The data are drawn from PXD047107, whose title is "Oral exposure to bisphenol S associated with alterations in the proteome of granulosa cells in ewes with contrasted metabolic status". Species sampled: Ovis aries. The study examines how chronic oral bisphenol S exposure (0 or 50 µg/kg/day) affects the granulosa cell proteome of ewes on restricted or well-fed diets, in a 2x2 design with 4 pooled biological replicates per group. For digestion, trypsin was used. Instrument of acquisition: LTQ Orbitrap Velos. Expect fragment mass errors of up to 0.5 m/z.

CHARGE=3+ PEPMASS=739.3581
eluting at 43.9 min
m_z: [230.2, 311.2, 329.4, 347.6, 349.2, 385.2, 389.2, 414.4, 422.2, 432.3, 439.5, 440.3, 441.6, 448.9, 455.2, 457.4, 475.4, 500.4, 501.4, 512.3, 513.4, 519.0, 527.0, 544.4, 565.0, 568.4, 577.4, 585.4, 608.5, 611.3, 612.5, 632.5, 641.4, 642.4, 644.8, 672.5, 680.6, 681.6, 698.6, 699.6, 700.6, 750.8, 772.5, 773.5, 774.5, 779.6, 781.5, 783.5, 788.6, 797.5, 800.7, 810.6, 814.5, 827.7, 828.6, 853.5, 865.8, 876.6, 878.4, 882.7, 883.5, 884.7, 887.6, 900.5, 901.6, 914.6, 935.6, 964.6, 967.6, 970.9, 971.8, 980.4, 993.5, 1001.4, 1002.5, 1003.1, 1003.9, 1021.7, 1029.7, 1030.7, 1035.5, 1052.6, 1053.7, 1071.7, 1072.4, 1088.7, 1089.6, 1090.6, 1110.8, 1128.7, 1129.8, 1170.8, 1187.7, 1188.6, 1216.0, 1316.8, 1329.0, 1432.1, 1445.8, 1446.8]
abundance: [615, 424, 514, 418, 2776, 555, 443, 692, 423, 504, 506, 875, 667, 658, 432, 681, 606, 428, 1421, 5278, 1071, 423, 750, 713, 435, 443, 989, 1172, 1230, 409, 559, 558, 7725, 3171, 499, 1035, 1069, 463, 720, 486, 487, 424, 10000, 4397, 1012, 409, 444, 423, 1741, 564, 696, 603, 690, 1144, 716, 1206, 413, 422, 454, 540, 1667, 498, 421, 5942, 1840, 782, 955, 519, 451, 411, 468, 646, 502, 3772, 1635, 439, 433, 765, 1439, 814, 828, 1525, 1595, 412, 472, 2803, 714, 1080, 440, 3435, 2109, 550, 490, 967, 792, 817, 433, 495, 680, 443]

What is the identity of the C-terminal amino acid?
The residue is arginine (R).

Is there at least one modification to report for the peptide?
Yes, specifically propionamide on C17.

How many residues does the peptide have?
Peptide length = 18 residues.

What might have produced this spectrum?
SKIQKLESDVSTQMEYC(+71.04)R
Confidence: 0.90

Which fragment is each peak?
{"y5": 772.5, "y4": 641.4, "y6": 900.5, "y3": 512.3, "y5 M+1": 773.5, "y7 or y16++": 1001.4, "b10": 1128.7, "y4 M+1": 642.4, "y8": 1088.7, "y2": 349.2, "b10 M+1": 1129.8, "y6 M+1": 901.6, "b14++": 788.6, "y6-NH3": 883.5, "b9": 1029.7, "y7++": 501.4, "b11++": 608.5, "b5": 585.4, "b7": 827.7, "y3 M+1": 513.4, "b6-H2O": 680.6, "y15-H2O++": 935.6, "b4-NH3": 440.3, "b12": 1316.8, "b9 M+1": 1030.7, "b8": 914.6, "b17++": 1021.7, "b6": 698.6, "b7 M+1": 828.6, "y8 M+1": 1089.6, "b4": 457.4, "b7-NH3": 810.6, "b3": 329.4, "y9": 1187.7, "b5-NH3": 568.4, "b10++": 565.0}